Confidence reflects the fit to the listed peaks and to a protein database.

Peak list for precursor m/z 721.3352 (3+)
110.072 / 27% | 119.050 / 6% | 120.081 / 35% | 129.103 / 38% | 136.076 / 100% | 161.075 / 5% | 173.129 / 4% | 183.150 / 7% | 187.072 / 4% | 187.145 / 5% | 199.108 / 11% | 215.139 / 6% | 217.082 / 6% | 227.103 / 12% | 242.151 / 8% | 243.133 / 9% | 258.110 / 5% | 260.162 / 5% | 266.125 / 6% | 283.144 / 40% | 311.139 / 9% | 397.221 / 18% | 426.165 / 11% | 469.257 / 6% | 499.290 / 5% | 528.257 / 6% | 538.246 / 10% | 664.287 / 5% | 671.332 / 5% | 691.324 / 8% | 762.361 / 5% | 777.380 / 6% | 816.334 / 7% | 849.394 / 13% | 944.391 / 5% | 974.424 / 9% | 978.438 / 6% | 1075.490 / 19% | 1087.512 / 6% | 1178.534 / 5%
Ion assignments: y2 +QL = 260.16, y3 +H = 397.22, y4 +M = 528.26, y5 +Y = 691.32, y6 +A = 762.36, y7 +S = 849.39, y8 +E = 978.44, y9 +P = 1075.49, y9²⁺ = 538.25, b2 +YF = 311.14, b3 +D = 426.17, b7 = 974.42, b8 +L = 1087.51, y2-H2O = 242.15, y2-NH3 = 243.13, a2 = 283.14, PE-CO internal = 199.11, ES internal = 217.08, PE internal = 227.10, EQ internal = 258.11, HQ internal = 266.13, KEQL internal = 499.29, immonium H = 110.07, immonium F = 120.08, immonium Y = 136.08
Best match: YFDYKEQLPESAYMHQL
Estimated probability: 0.99
Chemical formula: C100H140N22O30S | Share of listed intensity explained: 78% | From protein: 26S proteasome non-ATPase regulatory subunit 8 (PSMD8, P48556) | Residues: 175-191 | Protein's organism: Homo sapiens

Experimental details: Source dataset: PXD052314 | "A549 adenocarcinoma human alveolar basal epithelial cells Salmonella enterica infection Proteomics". Organisms in this study: Escherichia coli and Homo sapiens. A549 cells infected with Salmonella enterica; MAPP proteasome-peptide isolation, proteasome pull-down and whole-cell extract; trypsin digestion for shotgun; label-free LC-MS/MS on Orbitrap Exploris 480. Sample details: strain: A549; material: cells. The peptides were measured without protease digestion. Fragmentation: HCD; instrument: Orbitrap Exploris 480.